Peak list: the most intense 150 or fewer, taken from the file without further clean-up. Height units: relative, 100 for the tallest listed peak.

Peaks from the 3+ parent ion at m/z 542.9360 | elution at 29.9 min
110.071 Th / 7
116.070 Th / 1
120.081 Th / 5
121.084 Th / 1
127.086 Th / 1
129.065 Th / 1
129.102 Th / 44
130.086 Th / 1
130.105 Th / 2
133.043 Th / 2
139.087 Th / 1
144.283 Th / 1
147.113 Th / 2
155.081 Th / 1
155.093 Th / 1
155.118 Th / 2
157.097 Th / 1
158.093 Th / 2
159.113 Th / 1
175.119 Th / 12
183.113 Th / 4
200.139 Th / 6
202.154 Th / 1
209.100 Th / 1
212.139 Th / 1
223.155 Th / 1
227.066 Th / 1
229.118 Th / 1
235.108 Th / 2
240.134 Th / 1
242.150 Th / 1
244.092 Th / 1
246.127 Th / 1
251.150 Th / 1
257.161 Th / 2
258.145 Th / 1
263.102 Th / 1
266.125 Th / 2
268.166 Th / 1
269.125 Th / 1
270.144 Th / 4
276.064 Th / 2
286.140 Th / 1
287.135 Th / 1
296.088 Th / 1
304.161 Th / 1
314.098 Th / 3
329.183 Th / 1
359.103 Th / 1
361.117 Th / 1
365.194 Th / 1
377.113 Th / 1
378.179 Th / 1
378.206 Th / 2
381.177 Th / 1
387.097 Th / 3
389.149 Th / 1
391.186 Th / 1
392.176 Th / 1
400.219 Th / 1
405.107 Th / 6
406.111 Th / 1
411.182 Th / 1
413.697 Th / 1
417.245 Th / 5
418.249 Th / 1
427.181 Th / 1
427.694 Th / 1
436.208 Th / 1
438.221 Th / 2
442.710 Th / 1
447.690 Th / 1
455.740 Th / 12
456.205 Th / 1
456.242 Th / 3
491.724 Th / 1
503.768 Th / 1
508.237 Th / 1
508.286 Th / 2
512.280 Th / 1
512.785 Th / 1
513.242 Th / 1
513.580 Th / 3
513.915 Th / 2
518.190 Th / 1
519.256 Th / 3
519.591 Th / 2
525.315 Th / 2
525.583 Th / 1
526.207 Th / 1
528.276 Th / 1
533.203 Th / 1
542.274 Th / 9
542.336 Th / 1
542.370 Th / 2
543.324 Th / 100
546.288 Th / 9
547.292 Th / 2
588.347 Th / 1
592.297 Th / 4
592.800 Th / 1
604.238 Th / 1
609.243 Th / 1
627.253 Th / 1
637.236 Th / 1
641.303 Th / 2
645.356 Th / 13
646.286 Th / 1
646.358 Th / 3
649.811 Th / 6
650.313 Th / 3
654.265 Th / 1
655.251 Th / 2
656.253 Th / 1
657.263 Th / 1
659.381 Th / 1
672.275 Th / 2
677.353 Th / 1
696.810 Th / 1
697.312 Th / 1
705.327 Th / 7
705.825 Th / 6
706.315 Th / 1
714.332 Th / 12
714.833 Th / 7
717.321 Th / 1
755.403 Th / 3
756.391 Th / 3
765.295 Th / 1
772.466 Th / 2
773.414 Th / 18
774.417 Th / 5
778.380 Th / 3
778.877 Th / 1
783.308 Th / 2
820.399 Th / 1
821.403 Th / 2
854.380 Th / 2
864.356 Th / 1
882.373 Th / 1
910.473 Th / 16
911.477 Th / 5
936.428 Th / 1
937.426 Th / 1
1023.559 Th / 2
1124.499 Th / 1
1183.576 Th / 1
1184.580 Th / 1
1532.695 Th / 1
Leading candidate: AKEDC[Carbamidomethyl]IHQVELER
Probability: 0.99
Modifications: carbamidomethylation on C5
Calculated monoisotopic mass: 1625.7832 Da
Intensity explained: 48%
Taxon: Homo sapiens
Marked peaks:
- 175.119: y1
- 304.161: y2
- 417.245: y3
- 546.288: y4
- 645.356: y5
- 773.414: y6
- 910.473: y7
- 455.740: y7++
- 1023.559: y8
- 512.280: y8++
- 592.297: y9++
- 649.811: y10++
- 714.332: y11++
- 778.380: y12++
- 519.256: y12+++
- 200.139: b2
- 329.183: b3
- 604.238: b5
- 717.321: b6
- 854.380: b7
- 427.694: b7++
- 491.724: b8++
- 158.093: y1-NH3
- 287.135: y2-NH3
- 400.219: y3-NH3
- 528.276: y4-H2O
- 755.403: y6-H2O
- 756.391: y6-NH3
- 378.206: y6-H2O++
- 503.768: y8-NH3++
- 641.303: y10-NH3++
- 705.327: y11-H2O++
- 183.113: b2-NH3
- 427.181: b4-NH3
- 223.155: internal IH-CO
- 229.118: internal VE
- 240.134: internal KE-H2O
- 251.150: internal IH
- 258.145: internal KE
- 266.125: internal HQ
- 276.064: internal DC[Carbamidomethyl]
- 365.194: internal HQV
- 387.097: internal EDC[Carbamidomethyl]-H2O
- 389.149: internal DC[Carbamidomethyl]I
- 405.107: internal EDC[Carbamidomethyl]
- 411.182: internal C[Carbamidomethyl]IH
- 518.190: internal EDC[Carbamidomethyl]I
- 526.207: internal DC[Carbamidomethyl]IH
- 533.203: internal KEDC[Carbamidomethyl]
- 110.071: imm H
- 133.043: imm C(cam)
- 406.111: internal EDC[Carbamidomethyl] isotope
- 418.249: y3 isotope
- 456.242: y7++ isotope
- 512.785: y8++ isotope
- 519.591: y12+++ isotope
- 547.292: y4 isotope
- 592.800: y9++ isotope
- 646.358: y5 isotope
- 650.313: y10++ isotope
- 705.825: y11-H2O++ isotope
- 714.833: y11++ isotope
- 774.417: y6 isotope
- 778.877: y12++ isotope
- 911.477: y7 isotope

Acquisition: Derived from Homo sapiens. Recorded for this sample: clinical group: histologically normal; time: adult; material: B cells; extract: basic reversed-phase peptide fractionation; method: basic reversed-phase fractionation, LTQ Orbitrap Elite; fraction: 16. Digestion was done with trypsin. The peptide ions were fragmented by HCD.